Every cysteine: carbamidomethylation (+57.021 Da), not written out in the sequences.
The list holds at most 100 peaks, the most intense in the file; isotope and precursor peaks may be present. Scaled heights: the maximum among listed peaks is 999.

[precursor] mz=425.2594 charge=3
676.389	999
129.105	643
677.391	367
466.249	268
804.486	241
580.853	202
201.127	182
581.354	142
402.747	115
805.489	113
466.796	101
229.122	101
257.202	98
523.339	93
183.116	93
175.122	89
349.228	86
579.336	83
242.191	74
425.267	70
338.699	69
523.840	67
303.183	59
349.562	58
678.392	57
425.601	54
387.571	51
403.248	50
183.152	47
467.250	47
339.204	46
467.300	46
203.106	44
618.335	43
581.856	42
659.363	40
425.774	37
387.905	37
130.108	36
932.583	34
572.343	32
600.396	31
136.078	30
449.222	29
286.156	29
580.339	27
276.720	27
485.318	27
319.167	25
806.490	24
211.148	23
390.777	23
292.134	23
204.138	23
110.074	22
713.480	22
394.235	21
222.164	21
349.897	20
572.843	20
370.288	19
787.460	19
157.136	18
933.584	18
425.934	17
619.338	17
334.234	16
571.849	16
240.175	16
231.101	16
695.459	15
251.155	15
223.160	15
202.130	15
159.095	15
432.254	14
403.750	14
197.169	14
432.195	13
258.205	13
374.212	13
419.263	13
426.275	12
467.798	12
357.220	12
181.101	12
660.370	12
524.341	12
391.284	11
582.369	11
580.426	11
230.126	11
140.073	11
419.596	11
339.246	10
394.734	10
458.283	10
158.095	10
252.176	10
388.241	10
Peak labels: [(175.122, "y1"), (303.183, "y2"), (466.249, "y3"), (579.336, "y4"), (676.389, "y5"), (338.699, "y5^2"), (804.486, "y6"), (402.747, "y6^2"), (932.583, "y7"), (466.796, "y7^2"), (523.339, "y8^2"), (349.228, "y8^3"), (580.853, "y9^2"), (387.571, "y9^3"), (229.122, "b2"), (695.459, "b6"), (158.095, "y1-NH3"), (286.156, "y2-NH3"), (449.222, "y3-NH3"), (659.363, "y5-NH3"), (787.460, "y6-NH3"), (394.235, "y6-NH3^2"), (458.283, "y7-NH3^2"), (571.849, "y9-H2O^2"), (572.343, "y9-NH3^2"), (201.127, "a2"), (419.263, "prec-H2O^3"), (425.267, "prec^3"), (183.152, "PI-CO internal"), (211.148, "PI internal"), (242.191, "LK internal"), (257.202, "KK internal"), (292.134, "YQ internal"), (339.246, "KPI internal"), (357.220, "DLK internal"), (370.288, "LKK internal"), (374.212, "PIY internal"), (485.318, "DLKK internal"), (136.078, "imm Y"), (202.130, "a2 M+1"), (230.126, "b2 M+1"), (258.205, "KK internal M+1"), (339.204, "y5^2 M+1"), (349.562, "y8^3 M+1"), (349.897, "y8^3 M+2"), (387.905, "y9^3 M+1"), (388.241, "y9^3 M+2"), (394.734, "y6-NH3^2 M+1"), (403.248, "y6^2 M+1"), (403.750, "y6^2 M+2"), (419.596, "prec-H2O^3 M+1"), (425.601, "prec^3 M+1"), (425.934, "prec^3 M+2"), (467.250, "y3 M+1"), (467.300, "y7^2 M+1"), (467.798, "y7^2 M+2"), (523.840, "y8^2 M+1"), (524.341, "y8^2 M+2"), (572.843, "y9-NH3^2 M+1"), (580.339, "y4 M+1"), (581.354, "y9^2 M+1"), (581.856, "y9^2 M+2"), (660.370, "y5-NH3 M+1"), (677.391, "y5 M+1"), (678.392, "y5 M+2"), (805.489, "y6 M+1"), (806.490, "y6 M+2"), (933.584, "y7 M+1")]
Best candidate: LDLKKPIYQR [secure]
Matched intensity: 78%
Bond coverage: 9 of 9
From protein: S-adenosylmethionine synthase isoform type-2 (MAT2A, P31153)
Position in protein: 364-373
Measured neutral mass: 1272.756 Da
Order taken from the database: none

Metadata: Species sampled: Homo sapiens. Fragmentation type: HCD.